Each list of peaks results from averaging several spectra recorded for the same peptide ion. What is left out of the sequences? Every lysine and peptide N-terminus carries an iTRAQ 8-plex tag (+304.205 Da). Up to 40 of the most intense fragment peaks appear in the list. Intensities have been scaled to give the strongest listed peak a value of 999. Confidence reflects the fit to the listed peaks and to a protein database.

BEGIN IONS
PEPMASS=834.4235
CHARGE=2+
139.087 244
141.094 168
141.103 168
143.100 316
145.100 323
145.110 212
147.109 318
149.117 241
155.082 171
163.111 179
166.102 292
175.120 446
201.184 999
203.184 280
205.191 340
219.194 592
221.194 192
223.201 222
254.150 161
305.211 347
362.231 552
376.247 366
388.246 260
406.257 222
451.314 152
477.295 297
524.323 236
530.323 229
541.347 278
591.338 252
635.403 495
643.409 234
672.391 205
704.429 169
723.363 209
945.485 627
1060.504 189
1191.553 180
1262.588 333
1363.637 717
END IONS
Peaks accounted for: 175.120 y1, 254.150 internal-PGV, 305.211 cleaved tag, 406.257 b1, 477.295 b2, 524.323 y5-NH3, 541.347 y5, 672.391 y6, 723.363 b4, 945.485 y9, 1060.504 y10, 1191.553 y11, 1262.588 y12
Proposed peptide: TAMDGSEMPGVIR (almost certain, 99%)
Molecular formula: C62[13C]7H118N19[15N]O23S2
Calculated mass: 1666.8325 Da
Matched intensity: 30%
Protein: FKBP-type 16 kDa peptidyl-prolyl cis-trans isomerase (fkpB, P0AEM0)
Position in protein: 102-114
Protein's organism: Escherichia coli

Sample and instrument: Organism(s): Escherichia coli. Acquired with HCD fragmentation.